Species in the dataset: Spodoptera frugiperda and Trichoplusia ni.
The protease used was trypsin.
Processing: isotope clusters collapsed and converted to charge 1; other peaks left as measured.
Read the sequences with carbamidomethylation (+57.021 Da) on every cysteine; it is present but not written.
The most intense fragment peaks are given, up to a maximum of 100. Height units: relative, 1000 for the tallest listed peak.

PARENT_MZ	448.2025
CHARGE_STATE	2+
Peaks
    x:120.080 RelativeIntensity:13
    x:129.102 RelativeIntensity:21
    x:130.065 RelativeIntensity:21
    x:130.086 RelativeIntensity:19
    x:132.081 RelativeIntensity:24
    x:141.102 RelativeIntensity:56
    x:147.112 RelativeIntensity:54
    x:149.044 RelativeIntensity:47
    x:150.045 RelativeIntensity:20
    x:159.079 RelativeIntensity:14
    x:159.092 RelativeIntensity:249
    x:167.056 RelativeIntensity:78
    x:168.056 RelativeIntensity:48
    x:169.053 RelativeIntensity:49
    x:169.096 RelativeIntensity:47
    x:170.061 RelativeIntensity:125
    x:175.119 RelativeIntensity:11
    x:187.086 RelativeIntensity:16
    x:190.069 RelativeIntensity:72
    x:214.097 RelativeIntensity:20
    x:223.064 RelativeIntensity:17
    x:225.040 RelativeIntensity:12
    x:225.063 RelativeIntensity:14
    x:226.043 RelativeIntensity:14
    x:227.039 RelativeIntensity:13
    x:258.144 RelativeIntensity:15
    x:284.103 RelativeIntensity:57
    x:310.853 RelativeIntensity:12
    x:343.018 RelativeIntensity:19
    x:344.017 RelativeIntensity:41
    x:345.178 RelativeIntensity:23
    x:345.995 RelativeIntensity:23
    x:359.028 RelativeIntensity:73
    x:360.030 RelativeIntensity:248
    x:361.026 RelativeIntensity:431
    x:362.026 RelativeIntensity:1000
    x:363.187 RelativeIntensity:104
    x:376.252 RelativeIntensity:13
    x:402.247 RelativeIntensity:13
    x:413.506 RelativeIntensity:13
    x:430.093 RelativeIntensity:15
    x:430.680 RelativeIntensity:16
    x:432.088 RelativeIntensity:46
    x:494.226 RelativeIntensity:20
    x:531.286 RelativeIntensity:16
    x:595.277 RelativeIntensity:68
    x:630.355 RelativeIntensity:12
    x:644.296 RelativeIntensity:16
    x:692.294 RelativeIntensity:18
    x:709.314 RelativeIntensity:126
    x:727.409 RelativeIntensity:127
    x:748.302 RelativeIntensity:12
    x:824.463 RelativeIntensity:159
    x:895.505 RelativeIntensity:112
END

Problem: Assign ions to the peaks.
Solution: {"y1 +K": 147.112, "y3 +SE": 363.187, "y4 +M": 494.226, "y5 +T": 595.277, "y6 +N": 709.314, "y1-H2O": 129.102, "y1-NH3": 130.086, "y2-H2O": 258.144, "y3-H2O": 345.178, "y6-NH3": 692.294, "b2-NH3": 284.103, "imm W": 159.092}

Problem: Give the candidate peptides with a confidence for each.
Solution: WNTMSEK (very strong)